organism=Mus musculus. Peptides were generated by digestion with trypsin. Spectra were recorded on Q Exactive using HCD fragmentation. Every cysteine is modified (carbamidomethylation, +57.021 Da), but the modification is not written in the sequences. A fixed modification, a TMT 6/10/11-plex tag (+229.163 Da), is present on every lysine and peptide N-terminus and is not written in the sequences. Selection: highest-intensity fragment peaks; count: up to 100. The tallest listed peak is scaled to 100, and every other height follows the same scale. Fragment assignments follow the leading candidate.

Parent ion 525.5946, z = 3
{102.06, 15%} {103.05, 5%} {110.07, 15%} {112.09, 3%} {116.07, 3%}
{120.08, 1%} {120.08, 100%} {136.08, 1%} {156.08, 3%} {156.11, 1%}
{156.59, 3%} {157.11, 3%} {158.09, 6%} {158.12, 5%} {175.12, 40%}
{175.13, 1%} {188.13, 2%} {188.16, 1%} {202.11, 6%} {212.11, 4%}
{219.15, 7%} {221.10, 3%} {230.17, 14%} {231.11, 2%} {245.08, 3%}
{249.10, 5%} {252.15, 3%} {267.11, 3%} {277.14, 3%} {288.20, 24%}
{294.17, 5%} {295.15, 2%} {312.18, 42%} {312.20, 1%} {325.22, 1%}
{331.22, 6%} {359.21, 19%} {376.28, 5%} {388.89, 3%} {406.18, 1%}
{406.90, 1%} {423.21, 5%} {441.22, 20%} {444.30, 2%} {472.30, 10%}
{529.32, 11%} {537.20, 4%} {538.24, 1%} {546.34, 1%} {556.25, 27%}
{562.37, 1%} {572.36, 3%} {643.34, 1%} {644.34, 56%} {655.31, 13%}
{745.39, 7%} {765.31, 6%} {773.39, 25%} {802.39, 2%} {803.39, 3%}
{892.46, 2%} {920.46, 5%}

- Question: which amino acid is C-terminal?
  Arginine [R].

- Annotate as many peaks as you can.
  102.06,E immonium
110.07,H immonium
112.09,R-NH3 immonium
120.08,F immonium
156.59,y2++
157.11,y1-H2O
158.09,y1-NH3
175.12,y1
212.11,y3-H2O++
230.17,cleaved tag
245.08,DE internal
249.10,EH-H2O internal
267.11,EH internal
294.17,y2-H2O
295.15,y2-NH3
312.18,y2
331.22,a1
359.21,b1
423.21,y3-H2O
441.22,y3
444.30,a2
472.30,b2
529.32,b3
538.24,y4-H2O
556.25,y4
644.34,b4
655.31,y5
745.39,a5
773.39,b5
802.39,y6
892.46,a6
920.46,b6

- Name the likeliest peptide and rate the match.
  ELGDEFVDEHR - confident, 99%

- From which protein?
  Fibronectin type III and SPRY domain-containing protein 2 (Fsd2, Q8BZ52), residues 56 to 66.

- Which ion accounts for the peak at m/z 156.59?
  The identity of the m/z 156.59 peak is y2++: the last 2 residues (HR), charge 2+.

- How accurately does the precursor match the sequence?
  Calculation gives m/z 525.5931, hence an error of +2.8 ppm.